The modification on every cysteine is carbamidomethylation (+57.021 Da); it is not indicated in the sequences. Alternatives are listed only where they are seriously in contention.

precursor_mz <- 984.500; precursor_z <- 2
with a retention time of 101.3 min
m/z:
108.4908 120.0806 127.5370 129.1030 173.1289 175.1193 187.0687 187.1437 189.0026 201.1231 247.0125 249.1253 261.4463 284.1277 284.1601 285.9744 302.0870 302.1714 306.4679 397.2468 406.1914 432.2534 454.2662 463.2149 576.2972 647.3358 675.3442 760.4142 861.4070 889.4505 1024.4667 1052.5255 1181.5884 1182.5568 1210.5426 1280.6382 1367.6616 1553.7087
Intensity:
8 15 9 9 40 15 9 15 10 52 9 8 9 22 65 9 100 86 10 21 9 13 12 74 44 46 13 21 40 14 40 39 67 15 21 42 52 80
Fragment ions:
  406.1914 y4
  463.2149 y5
  576.2972 y6
  647.3358 y7
  760.4142 y8
  889.4505 y9
  1052.5255 y10
  1280.6382 y12
  1367.6616 y13
  1553.7087 y15
  201.1231 b2
  302.1714 b3
  129.1030 y1-H2O
  284.1601 b3-H2O
  397.2468 b4-H2O
  454.2662 b5-H2O
  173.1289 a2
Peptide matches:
1. SLTLGESVEYEIALGSDGK | 90%
Mods: none | Theoretical neutral mass: 1966.9735 Da | Measured neutral mass: 1966.985 Da

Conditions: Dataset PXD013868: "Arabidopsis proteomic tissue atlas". Organism: Arabidopsis thaliana. The sample: strain: Columbia-0; genotype: wild type. The protease here was trypsin. Mass spectrometer Q Exactive HF, fragmentation HCD.